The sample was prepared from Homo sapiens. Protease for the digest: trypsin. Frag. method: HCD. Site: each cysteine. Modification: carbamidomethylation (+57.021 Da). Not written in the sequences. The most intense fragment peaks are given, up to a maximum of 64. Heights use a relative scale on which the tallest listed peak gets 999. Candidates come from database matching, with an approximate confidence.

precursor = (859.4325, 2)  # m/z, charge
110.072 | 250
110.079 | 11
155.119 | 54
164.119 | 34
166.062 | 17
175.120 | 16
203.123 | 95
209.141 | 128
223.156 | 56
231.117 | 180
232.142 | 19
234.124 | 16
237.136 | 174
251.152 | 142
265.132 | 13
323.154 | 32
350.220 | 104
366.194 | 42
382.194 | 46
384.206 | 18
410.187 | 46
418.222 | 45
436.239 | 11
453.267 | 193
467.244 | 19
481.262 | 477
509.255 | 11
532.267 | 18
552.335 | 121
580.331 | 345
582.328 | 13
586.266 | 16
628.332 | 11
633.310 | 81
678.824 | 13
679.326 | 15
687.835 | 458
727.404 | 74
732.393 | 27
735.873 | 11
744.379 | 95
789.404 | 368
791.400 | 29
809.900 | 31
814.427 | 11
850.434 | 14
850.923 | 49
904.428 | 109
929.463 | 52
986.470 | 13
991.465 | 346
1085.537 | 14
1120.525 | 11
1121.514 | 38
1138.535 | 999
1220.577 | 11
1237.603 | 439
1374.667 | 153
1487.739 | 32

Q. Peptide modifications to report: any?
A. None.

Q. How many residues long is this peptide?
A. Length: 15 residues.

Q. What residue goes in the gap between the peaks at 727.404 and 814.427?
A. The gap amounts to 87.023; the matching residue is serine (S) at residue mass 87.032.

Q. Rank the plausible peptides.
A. VMIHVFSDGVTNWGR
Confidence: 0.99

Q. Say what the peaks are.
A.
m/z 175.120: y1
m/z 232.142: y2
m/z 418.222: y3
m/z 532.267: y4
m/z 633.310: y5
m/z 789.404: y7
m/z 904.428: y8
m/z 991.465: y9
m/z 1138.535: y10
m/z 1237.603: y11
m/z 1374.667: y12
m/z 687.835: y12++
m/z 1487.739: y13
m/z 744.379: y13++
m/z 809.900: y14++
m/z 231.117: b2
m/z 481.262: b4
m/z 580.331: b5
m/z 727.404: b6
m/z 814.427: b7
m/z 929.463: b8
m/z 1120.525: y10-H2O
m/z 1121.514: y10-NH3
m/z 1220.577: y11-NH3
m/z 678.824: y12-H2O++
m/z 679.326: y12-NH3++
m/z 735.873: y13-NH3++
m/z 203.123: a2
m/z 453.267: a4
m/z 552.335: a5
m/z 850.434: precursor-H2O++
m/z 850.923: precursor-NH3++
m/z 209.141: internal HV-CO
m/z 223.156: internal IH-CO
m/z 237.136: internal HV
m/z 251.152: internal IH
m/z 350.220: internal IHV
m/z 382.194: internal MIH
m/z 384.206: internal HVF
m/z 110.072: imm. H

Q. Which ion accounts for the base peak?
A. m/z 1138.535: y10, the last 10 residues (FSDGVTNWGR), charge 1+.